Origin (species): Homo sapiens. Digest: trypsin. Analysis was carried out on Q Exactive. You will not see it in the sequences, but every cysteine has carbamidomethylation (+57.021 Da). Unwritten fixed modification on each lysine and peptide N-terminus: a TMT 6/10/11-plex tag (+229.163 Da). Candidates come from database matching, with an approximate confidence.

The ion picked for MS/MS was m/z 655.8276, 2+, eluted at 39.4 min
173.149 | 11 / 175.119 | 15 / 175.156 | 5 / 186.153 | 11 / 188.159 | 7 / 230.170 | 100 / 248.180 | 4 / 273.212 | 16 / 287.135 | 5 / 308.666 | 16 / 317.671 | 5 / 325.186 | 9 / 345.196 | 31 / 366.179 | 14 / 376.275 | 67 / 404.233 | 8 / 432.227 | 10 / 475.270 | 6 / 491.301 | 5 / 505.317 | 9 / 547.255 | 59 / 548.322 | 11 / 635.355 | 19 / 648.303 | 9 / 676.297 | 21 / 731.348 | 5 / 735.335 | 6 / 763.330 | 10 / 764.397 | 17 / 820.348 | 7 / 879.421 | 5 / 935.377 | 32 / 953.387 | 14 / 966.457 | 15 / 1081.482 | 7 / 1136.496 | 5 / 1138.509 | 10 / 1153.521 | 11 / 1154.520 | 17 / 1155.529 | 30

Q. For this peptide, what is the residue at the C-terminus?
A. Lysine, K.

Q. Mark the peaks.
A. 230.17 whole tag, 376.28 y1, 547.26 b3, 935.38 b7, 345.20 b1, 676.30 b4, 635.36 y4, 764.40 y5, 966.46 y7, 548.32 y3, 432.23 b2, 763.33 b5, 648.30 a4, 404.23 a2, 820.35 b6, 735.34 a5, 491.30 y2, 879.42 y6

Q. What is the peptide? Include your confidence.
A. DSDESGDK
Reliability: 0.99